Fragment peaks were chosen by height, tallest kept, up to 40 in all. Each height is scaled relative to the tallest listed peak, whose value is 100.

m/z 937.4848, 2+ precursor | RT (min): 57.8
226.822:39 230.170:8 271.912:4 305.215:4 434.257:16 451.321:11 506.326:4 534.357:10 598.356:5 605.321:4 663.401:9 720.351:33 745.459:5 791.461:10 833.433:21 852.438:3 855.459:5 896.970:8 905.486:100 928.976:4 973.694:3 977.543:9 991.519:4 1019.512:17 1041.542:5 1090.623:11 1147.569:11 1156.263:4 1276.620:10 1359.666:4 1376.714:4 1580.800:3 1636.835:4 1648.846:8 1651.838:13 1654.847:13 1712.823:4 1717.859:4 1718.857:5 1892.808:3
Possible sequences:
1. [TMTpro]-EGNDLWQEM[Oxidation]K[TMTpro] | 0.99
Chemical formula: C69[13C]14H130N16[15N]4O26S
Precursor error: +0.7 ppm
Intensity explained: 68%
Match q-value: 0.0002
Order taken from the database: G2-N3
Fragment ions:
- whole tag, 305.22
- b1, 434.26
- y1, 451.32
- y2-64, 534.36
- y2, 598.36
- b3, 605.32
- y3-64, 663.40
- b4, 720.35
- y4-64, 791.46
- b5, 833.43
- y4, 855.46
- precursor-64^2+, 905.49
- precursor-17^2+, 928.98
- y5-64, 977.54
- a6, 991.52
- b6, 1019.51
- y5, 1041.54
- y6-64, 1090.62
- b7, 1147.57
- b8, 1276.62
- y9-64, 1376.71

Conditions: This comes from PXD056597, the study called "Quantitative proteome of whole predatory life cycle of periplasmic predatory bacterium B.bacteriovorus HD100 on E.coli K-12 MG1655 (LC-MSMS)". Sample: Bdellovibrio bacteriovorus HD100. Sample details: strain: HD100 and K-12 MG1655; material: cell pellet; genotype: wild type; medium: Ca/HEPES buffer. Digestion enzyme: trypsin. Note that the instrument was Orbitrap Fusion Lumos.